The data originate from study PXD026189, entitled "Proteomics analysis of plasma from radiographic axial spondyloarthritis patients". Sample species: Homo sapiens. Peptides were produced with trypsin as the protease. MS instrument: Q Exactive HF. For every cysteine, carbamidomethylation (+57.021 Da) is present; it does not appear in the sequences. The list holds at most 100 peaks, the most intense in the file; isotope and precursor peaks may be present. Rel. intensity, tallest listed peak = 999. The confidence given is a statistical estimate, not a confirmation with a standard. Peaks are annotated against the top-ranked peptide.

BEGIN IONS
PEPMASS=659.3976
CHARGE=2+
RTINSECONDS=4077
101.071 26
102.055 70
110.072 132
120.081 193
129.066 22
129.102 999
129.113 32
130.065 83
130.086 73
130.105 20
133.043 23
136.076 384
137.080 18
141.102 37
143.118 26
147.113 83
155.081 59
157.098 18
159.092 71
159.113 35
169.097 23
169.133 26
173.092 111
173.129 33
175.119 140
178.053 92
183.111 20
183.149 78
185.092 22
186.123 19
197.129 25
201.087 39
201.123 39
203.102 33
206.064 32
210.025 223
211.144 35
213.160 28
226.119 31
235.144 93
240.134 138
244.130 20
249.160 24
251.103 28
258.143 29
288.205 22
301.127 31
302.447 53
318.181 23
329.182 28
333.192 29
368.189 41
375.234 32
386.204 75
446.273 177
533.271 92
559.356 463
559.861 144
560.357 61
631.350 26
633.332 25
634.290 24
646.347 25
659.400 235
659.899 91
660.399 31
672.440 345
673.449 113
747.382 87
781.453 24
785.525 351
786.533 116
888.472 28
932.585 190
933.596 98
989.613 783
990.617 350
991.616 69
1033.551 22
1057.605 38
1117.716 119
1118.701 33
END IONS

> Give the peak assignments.
| m/z | ion |
|---|---|
| 989.613 | y9+ |
| 559.356 | y5+ |
| 785.525 | y7+ |
| 990.617 | y9+ iso1 |
| 672.440 | y6+ |
| 659.400 | parent++ |
| 120.081 | Imm-F |
| 932.585 | y8+ |
| 446.273 | y4+ |
| 175.119 | y1+ |
| 240.134 | int. EK-H2O |
| 1117.716 | y10+ |
| 786.533 | y7+ iso1 |
| 673.449 | y6+ iso1 |
| 173.092 | a2+ |
| 933.596 | y8+ iso1 |
| 533.271 | b5+ |
| 659.899 | parent++ iso1 |
| 386.204 | b4+ |
| 102.055 | Imm-E |
| 991.616 | y9+ iso2 |
| 560.357 | y5+ iso1 |
| 368.189 | b4-H2O+ |
| 201.123 | int. SL |
| 201.087 | b2+ |
| 173.129 | int. SL-CO |
| 129.113 | Imm-R |
| 375.234 | y3+ |
| 660.399 | parent++ iso2 |
| 258.143 | int. EK |
| 333.192 | int. KGF |
| 329.182 | b3+ |
| 318.181 | int. GFL |
| 288.205 | y2+ |
| 183.111 | int. SL-H2O |
| 186.123 | int. KG |

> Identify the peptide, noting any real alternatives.
1. AEKGFLLLASLR (prob. 99%)

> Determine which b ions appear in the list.
b2, b3, b4 and b5.

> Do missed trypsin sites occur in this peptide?
Missed cleavage count: 1; located after K3.

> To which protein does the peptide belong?
Thrombospondin-1 (THBS1, P07996), residues 84 to 95.